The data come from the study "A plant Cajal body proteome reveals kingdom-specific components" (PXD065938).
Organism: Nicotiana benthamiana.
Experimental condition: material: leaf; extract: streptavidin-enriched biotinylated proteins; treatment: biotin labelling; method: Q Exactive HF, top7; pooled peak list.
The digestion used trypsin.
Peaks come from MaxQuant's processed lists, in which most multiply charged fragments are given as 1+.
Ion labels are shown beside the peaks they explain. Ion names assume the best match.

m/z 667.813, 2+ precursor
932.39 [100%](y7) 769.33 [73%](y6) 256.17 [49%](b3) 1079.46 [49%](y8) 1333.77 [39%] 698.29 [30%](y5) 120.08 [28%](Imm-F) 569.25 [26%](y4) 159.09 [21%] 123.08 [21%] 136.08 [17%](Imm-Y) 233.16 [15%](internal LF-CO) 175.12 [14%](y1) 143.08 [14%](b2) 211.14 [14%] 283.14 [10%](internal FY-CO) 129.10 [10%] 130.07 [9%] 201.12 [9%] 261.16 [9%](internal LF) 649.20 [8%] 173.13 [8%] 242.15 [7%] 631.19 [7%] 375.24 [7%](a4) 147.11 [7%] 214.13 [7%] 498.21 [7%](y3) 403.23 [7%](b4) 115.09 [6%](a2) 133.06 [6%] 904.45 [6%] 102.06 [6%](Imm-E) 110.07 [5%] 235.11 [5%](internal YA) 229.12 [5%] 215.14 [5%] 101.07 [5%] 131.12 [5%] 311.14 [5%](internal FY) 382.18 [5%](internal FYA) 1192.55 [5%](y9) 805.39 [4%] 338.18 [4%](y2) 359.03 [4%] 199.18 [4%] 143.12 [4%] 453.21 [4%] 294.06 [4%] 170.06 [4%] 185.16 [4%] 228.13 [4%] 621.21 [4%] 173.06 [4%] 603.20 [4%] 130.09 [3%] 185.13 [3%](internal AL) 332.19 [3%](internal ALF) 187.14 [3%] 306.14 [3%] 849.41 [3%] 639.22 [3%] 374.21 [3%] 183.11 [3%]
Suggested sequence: AALFYAEAC(cam)YR
How sure: 0.99
Next best: nothing close
Molecular formula: C61H87N15O17S
Share of listed intensity explained: 65%
Cleavages seen: 9 of 10
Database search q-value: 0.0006
Stretches of unproven order: none